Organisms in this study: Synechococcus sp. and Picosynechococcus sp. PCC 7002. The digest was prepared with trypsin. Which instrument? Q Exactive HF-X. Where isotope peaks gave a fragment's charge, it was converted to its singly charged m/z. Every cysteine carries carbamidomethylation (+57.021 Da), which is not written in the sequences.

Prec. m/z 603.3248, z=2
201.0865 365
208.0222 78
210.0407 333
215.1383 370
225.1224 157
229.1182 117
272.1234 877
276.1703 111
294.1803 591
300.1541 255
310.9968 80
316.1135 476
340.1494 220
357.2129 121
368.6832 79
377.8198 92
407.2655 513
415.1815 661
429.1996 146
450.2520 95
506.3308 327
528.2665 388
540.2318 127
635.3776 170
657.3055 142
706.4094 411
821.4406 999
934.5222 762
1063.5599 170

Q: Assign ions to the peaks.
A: y2 +FK 294.1803 | y3 +I 407.2655 | y4 +V 506.3308 | y5 +E 635.3776 | y6 +A 706.4094 | y7 +D 821.4406 | y8 +I 934.5222 | y9 +E 1063.5599 | b3 +AAE 272.1234 | y2-18 276.1703 | int AE 201.0865 | int ID 229.1182 | int IDA 300.1541 | int DAE 316.1135 | int DAEV 415.1815 | int AEID 429.1996

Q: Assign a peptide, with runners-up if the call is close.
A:
1) AAEIDAEVIFK | confident

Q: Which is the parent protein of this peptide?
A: Uridylate kinase (pyrH, A0ABT6F276, Candidatus Synechococcus), residues 149 to 159.

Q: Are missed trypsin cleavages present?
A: No missed cleavages.